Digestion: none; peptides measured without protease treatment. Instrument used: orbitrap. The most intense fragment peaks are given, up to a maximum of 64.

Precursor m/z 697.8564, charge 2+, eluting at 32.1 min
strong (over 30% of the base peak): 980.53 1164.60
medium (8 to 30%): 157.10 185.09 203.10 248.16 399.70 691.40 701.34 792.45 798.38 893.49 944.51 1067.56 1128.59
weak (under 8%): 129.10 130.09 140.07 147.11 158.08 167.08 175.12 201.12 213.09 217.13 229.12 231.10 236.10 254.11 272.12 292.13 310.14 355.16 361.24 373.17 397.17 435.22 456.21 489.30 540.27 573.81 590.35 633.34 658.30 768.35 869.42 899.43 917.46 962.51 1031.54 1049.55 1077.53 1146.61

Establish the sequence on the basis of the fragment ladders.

The 2+ precursor at m/z 697.8564 corresponds to a neutral mass of 1393.698 Da.

y ladder, starting at 19.018 for water plus a proton, read from the C-terminus:
y1 147.11: +128.09 = K
y2 248.16: +101.05 = T
y3 361.24: +113.08 = L/I
y4 489.30: +128.06 = Q
y5 590.35: +101.05 = T
y6 691.40: +101.05 = T
y7 792.45: +101.05 = T
y8 893.49: +101.04 = T
y9 980.53: +87.04 = S
y10 1067.56: +87.03 = S
y11 1164.60: +97.04 = P
Between the last y ion and the whole peptide (MH+): 230.11 = a mass that would fit E + T, or M + V

Combined: <gap 230.11>PSSTTTTQLTK. These steps give only the mass of each gap. L = Leu or Ile.

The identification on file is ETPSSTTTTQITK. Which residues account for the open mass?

Gap 230.11 -> ET (230.090)
Total: 1393.694 Da calculated, 1393.698 Da from the precursor.

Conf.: very strong, 99%
What each peak is:
1164.60 y_11
980.53 y_9
1067.56 y_10
185.09 internal PS
792.45 y_7
893.49 y_8
157.10 internal PS-CO
203.10 a_2
691.40 y_6
248.16 y_2
213.09 b_2-H2O
573.81 y_11-H2O++
254.11 internal PSS-H2O
590.35 y_5
147.11 y_1
167.08 internal PS-H2O
231.10 b_2
272.12 internal PSS
489.30 y_4
361.24 y_3
373.17 internal TPSS
397.17 b_4-H2O
962.51 y_9-H2O
129.10 y_1-H2O
1146.61 y_11-H2O
1049.55 y_10-H2O
130.09 y_1-NH3
310.14 b_3-H2O
633.34 y_12++